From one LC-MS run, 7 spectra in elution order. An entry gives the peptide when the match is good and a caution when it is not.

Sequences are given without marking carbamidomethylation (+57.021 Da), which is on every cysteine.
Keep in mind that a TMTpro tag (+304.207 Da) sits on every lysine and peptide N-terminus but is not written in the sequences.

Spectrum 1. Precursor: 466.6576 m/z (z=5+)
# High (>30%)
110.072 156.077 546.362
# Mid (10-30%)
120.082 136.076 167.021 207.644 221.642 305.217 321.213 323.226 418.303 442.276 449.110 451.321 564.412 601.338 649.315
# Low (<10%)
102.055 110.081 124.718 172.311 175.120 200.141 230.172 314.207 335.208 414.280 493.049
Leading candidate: unidentified

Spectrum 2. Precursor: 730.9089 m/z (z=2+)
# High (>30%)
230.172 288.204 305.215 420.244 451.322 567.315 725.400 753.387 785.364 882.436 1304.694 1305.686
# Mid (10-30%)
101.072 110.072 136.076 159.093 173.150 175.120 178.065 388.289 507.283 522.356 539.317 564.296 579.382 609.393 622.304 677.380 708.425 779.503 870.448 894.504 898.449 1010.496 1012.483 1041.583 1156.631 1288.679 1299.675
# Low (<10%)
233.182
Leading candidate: unassigned

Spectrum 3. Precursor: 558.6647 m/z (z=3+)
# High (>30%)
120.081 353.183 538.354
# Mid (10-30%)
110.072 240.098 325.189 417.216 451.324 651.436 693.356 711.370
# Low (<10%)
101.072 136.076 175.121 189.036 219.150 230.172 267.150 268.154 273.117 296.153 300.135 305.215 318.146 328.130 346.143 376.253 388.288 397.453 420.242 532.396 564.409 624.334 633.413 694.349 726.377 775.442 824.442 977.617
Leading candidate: DGFSLASQLK [fairly confident, 90%]
Modifications: only the fixed ones | Calculated mass: 1672.9645 Da | Taxon: Mus musculus
Fragment assignments:
immonium Q: 101.072
immonium F: 120.081
whole tag: 305.215
b1: 420.242
y1: 451.324
y2: 564.409
b3: 624.334
b4-H2O: 693.356
b4: 711.370
b5: 824.442

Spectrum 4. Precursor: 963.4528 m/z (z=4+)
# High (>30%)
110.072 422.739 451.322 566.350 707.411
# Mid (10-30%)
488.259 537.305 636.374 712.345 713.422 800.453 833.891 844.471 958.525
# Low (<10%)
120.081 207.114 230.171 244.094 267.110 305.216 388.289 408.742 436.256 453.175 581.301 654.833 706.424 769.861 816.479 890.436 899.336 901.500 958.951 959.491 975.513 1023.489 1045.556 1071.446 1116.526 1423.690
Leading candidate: unassigned
Several fragments fit a peptide of similar m/z: MTVAHMWFDNQIHEADTTEDQSGTSFDK [z=4] - y1 451.322, b2 537.305, y2 566.350, b3 636.374, b4 707.411, b5 844.471, y5 901.500, b6 975.513, y7 1045.556, b9 1423.690

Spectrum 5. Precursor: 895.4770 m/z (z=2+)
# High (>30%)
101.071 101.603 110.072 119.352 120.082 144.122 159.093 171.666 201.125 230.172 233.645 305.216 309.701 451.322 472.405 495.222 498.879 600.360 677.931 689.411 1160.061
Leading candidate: none found

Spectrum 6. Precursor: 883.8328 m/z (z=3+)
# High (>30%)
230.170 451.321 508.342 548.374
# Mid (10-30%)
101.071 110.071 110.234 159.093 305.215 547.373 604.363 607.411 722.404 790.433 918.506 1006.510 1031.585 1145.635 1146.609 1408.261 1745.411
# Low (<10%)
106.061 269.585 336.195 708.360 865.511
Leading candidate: unidentified

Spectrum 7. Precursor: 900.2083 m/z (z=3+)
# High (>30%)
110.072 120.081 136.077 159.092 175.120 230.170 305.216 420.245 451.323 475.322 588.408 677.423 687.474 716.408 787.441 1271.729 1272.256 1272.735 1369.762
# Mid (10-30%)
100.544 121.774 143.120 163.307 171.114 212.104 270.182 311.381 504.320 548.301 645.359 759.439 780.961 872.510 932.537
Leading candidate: no confident match

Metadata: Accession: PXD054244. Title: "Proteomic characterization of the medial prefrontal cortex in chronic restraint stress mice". The specimen is from Mus musculus. Experimental condition: material: medial prefrontal cortex. Protein digestion was performed with trypsin. For these measurements the instrument was Orbitrap Fusion Lumos.